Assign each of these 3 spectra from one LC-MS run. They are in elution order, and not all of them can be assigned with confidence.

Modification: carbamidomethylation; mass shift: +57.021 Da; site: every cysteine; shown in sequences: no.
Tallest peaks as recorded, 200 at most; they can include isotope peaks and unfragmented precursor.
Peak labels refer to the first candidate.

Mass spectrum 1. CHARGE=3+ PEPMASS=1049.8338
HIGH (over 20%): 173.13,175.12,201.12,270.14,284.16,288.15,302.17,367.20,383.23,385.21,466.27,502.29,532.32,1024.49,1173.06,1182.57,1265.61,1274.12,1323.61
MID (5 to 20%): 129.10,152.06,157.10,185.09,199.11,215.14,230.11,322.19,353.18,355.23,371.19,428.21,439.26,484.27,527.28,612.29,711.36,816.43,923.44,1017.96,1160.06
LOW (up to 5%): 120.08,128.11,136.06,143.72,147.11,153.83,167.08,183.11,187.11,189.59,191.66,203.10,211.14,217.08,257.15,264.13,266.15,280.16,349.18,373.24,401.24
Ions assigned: y1 175.12, y2 322.19, y4 532.32, y17 2+ 1017.96, y23 2+ 1323.61, b2 201.12, b3 288.15, b4 401.24, b5 502.29, y7-H3PO4 816.43, y21-H3PO4 2+ 1182.57, b2-H2O 183.11, b3-H2O 270.14, b4-H2O 383.23, b5-H2O 484.27, a2 173.13, a4 373.24, internal PS-CO 157.10, internal PS-H2O 167.08, internal PS 185.09, internal VS 187.11, internal TP 199.11, internal TT 203.10, internal PL 211.14, internal LT 215.14, internal TQ 230.11, internal SLT-H2O 284.16, internal SLT 302.17, internal PTTQ 428.21, internal PTTQV 527.28, internal PSPTTQ 612.29, Imm-F 120.08
Leading candidate: TVSLTPSPTTQVETPDLVDHDNTS(+79.97)PLFR, 80%; or TVSLTPSPTTQVETPDLVDHDNT(+79.97)SPLFR, 10%
Source protein: Tyrosine-protein phosphatase non-receptor type 12 (PTPN12, Q05209) | Protein's organism: Homo sapiens

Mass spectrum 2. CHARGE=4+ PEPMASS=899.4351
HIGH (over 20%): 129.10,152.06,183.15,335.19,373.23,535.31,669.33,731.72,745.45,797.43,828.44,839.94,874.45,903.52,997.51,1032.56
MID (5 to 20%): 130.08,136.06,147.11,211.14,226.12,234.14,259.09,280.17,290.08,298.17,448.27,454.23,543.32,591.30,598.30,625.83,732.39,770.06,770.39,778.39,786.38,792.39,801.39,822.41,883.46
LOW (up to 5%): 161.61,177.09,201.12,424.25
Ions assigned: y1 147.11, y2 234.14, y3 335.19, y4 448.27, y5 535.31, y7 745.45, y7 2+ 373.23, y9 903.52, y10 1032.56, b5 598.30, b6 669.33, b7 797.43, b11 2+ 625.83, b15 2+ 839.94, b16 2+ 883.46, b18 2+ 997.51, y1-H2O 129.10, y1-NH3 130.08, b16-H2O 2+ 874.45, internal PL-CO 183.15, internal LS 201.12, internal PL 211.14, internal PQ 226.12, internal EE 259.09, internal CE 290.08, internal PQLD 454.23
Leading candidate: SREPQAKPQLDLSIDSLDLS(+79.97)CEEGTPLSITSK, 90%
PTMs: phosphorylation on S20 | Matched intensity: 76% | Bond coverage: 15 of 31 | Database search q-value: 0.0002 | Source protein: Nuclear mitotic apparatus protein 1 (NUMA1, Q14980) | Protein's organism: Homo sapiens

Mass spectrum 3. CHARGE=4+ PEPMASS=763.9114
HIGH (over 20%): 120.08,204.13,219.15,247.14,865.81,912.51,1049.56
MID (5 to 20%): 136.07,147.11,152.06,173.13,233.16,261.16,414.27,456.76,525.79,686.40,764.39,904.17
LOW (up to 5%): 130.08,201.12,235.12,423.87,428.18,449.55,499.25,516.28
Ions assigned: y1 147.11, y2 204.13, y4 414.27, y9 912.51, y9 2+ 456.76, y10 1049.56, b2 247.14, y1-NH3 130.08, y10-H2O 2+ 516.28, a2 219.15, internal SL-CO 173.13, internal SL 201.12, internal FI-CO 233.16, internal HP 235.12, internal FI 261.16, Imm-F 120.08
Leading candidate: VFIDQNLS(+79.97)PGKGVVSLVAVHPSTVNPLGK, 50%; or VFIDQNLSPGKGVVS(+79.97)LVAVHPSTVNPLGK, 10%; or something else, 40%

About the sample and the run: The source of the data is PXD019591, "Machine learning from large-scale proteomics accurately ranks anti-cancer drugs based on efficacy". The sample comes from Homo sapiens. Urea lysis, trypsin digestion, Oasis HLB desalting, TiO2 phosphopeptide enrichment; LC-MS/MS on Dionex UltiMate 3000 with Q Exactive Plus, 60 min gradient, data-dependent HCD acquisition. The sample: material: cancer cell line. The protease used was trypsin. Mass spectrometer: Q Exactive Plus.